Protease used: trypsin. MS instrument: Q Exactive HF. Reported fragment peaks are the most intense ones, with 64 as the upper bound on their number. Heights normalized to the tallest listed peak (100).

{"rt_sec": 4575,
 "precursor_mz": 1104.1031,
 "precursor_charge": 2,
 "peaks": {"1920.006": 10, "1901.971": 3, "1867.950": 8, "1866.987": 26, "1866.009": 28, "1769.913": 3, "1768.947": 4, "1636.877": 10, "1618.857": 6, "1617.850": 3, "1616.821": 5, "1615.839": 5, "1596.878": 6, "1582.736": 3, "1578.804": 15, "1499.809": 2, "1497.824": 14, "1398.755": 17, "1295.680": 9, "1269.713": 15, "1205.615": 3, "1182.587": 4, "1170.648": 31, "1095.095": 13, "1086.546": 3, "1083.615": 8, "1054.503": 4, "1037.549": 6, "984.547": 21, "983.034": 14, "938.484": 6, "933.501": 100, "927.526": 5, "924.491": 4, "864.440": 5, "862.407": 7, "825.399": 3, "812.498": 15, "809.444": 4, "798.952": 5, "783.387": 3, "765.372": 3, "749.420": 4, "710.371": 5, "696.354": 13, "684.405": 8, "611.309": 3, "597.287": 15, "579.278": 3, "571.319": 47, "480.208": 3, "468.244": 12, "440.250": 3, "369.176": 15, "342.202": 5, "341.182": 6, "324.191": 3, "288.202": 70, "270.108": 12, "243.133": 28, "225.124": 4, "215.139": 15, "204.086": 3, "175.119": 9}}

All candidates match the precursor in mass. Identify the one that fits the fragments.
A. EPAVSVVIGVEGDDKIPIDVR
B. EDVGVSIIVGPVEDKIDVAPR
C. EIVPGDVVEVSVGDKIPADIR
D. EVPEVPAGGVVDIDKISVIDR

EIVPGDVVEVSVGDKIPADIR, labeled C. Matched ions (b and y): 1 for A, 3 for B, 27 for C and 2 for D.

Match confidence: 99%
Annotated peaks: 175.119 y1, 215.139 a2, 225.124 b2-H2O, 243.133 b2, 270.108 int(PGD), 288.202 y2, 324.191 b3-H2O, 342.202 b3, 369.176 int(VPGD), 468.244 int(PGDVV), 571.319 y5, 597.287 int(PGDVVE), 611.309 b6, 684.405 y6, 710.371 b7, 749.420 y14++, 798.952 y15++, 809.444 b8, 812.498 y7, 924.491 y18-H2O++, 927.526 y8, 933.501 y18++, 938.484 b9, 983.034 y19++, 984.547 y9, 1037.549 b10, 1083.615 y10, 1095.095 prec-H2O++, 1170.648 y11, 1269.713 y12, 1398.755 y13, 1497.824 y14, 1618.857 b16-H2O, 1636.877 b16, 1768.947 y17, 1866.009 y18, 1901.971 b19-H2O, 1920.006 b19